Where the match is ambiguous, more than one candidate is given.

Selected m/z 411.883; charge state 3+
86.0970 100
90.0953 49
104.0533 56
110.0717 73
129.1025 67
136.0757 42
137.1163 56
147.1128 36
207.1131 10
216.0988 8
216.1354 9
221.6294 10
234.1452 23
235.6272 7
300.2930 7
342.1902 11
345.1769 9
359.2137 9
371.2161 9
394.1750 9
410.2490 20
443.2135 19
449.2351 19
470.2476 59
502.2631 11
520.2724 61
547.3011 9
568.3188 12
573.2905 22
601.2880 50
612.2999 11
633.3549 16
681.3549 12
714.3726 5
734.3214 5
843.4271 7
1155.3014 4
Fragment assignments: 86.0970: imm(L/I) | 104.0533: imm(M) | 129.1025: y1-H2O | 147.1128: y1 | 216.0988: internal SQ | 216.1354: y2-H2O | 234.1452: y2 | 235.6272: b4^2 | 342.1902: b3 | 345.1769: y3-NH3 | 449.2351: y4 | 470.2476: b4 | 502.2631: y5-H2O | 520.2724: y5 | 573.2905: a5 | 601.2880: b5 | 633.3549: y6 | 714.3726: b6
Sequence: NRAQMLASQSK
Conf.: 0.99
Mods: none | Molecular formula: C49H88N18O17S | Intensity explained: 60% | Bonds covered: 7 of 10 | Observed mass: 1232.627 Da

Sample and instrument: Species of origin: Mus musculus. Sample details: material: nuclear extract; extract: GFP-trap immunoprecipitate. Cleavage enzyme: trypsin. Acquisition: HCD on Q Exactive HF-X.